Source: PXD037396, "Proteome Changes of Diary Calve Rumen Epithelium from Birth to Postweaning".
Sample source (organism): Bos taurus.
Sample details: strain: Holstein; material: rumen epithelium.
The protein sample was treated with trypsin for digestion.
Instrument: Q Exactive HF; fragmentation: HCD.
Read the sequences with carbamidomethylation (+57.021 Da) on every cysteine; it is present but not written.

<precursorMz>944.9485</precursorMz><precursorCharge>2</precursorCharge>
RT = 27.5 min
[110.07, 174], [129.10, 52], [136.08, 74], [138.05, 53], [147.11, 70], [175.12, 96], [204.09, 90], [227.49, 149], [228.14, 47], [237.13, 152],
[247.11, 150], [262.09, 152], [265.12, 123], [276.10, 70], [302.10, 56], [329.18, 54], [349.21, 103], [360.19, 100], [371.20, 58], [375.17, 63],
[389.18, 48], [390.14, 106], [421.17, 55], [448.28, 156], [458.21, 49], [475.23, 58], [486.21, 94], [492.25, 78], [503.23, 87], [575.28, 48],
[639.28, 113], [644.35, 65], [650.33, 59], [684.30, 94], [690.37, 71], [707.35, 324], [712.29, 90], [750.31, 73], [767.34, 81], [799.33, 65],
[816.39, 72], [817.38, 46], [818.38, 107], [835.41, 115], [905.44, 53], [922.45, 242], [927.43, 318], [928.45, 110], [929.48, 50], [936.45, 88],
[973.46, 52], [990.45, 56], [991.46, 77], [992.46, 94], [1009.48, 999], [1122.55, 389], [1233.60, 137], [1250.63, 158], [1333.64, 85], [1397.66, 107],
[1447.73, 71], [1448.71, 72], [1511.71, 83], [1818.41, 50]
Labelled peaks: y10 at 1009.48, y11 at 1122.55, y7 at 707.35, y9 at 922.45, y12 at 1250.63, y4 at 448.28, int NM[Oxidation] at 262.09, a2 at 237.13, b2-H2O at 247.11, y12-NH3 at 1233.60, b2 at 265.12, y8 at 835.41, b5 at 639.28, y13 at 1397.66, y8-NH3 at 818.38, int NM[Oxidation]Q at 390.14, b3-H2O at 360.19, y10-NH3 at 992.46, p-NH3++ at 936.45, int LNM[Oxidation]Q at 503.23, y14 at 1511.71, b6 at 767.34, b4 at 492.25, y10-H2O at 991.46, Y immonium at 136.08, b6-NH3 at 750.31, y1 at 147.11, int M[Oxidation]Q at 276.10, int LNM[Oxidation] at 375.17, y6 at 650.33, int TLN at 329.18, y9-NH3 at 905.44, y1-H2O at 129.10, b5-CH4SO at 575.28, int M[Oxidation]QI at 389.18, int LN at 228.14
Leading candidate: YTLNM[Oxidation]QISSQGSDSTLK, 0.99
Chemical formula: C78H129N21O31S
Error: -3.2 ppm
Matched intensity: 67%
Cleavages seen: 12 of 16
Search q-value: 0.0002
Protein's organism: Bos taurus
Precursor neutral mass: 1887.882 Da